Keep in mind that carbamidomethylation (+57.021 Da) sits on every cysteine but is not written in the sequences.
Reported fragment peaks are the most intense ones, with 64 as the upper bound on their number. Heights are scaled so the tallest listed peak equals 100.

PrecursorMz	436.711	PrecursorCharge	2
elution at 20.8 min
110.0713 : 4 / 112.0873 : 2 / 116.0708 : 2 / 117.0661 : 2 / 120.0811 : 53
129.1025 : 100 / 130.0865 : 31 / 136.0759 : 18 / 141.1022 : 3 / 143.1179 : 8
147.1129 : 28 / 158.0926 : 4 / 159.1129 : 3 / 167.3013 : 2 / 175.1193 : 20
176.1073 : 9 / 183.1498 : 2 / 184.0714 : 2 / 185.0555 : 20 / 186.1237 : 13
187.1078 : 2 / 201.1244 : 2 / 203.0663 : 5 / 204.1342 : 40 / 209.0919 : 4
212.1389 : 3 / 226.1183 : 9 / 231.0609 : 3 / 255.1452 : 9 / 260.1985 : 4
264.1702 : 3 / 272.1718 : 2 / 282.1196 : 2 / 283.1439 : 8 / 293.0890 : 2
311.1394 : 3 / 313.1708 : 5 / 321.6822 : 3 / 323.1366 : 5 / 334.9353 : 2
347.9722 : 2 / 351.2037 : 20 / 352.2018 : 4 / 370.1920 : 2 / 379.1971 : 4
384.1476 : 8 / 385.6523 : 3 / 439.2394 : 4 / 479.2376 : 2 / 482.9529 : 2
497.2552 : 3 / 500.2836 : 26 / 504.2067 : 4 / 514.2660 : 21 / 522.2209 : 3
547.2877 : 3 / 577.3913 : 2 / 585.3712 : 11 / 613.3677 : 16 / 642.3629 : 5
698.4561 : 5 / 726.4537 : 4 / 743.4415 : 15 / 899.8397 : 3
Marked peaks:
m/z 147.11: y1+
m/z 204.13: y2+
m/z 351.20: y3+
m/z 514.27: y4+
m/z 642.36: y5+
m/z 321.68: y5++
m/z 379.20: y6++
m/z 231.06: b2+
m/z 522.22: b4+
m/z 129.10: y1-H2O+
m/z 130.09: y1-NH3+
m/z 186.12: y2-H2O+
m/z 187.11: y2-NH3+
m/z 313.17: y5-NH3++
m/z 370.19: y6-H2O++
m/z 504.21: b4-H2O+
m/z 203.07: a2+
m/z 283.14: int YF-CO
m/z 311.14: int YF
m/z 120.08: imm(F)
m/z 136.08: imm(Y)
Assignment: DDKYFGK (0.99)
Modified residues: none
Theoretical neutral mass: 871.4076 Da
Bond coverage: 6 of 6
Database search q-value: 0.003
Peptide ends: one end was not made by the enzyme
Stretches of unproven order: none

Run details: The sample was sourced from Arabidopsis thaliana. Recorded for this sample: material: seedlings, 3 days old; strain: Col-0; genotype: pACTIN2::FLAG-eL18y transgenic; extract: anti-FLAG immunoprecipitate; method: in-gel digest, nanoLC-MS/MS Q Exactive. Digestion protease: trypsin. The fragments were produced by HCD.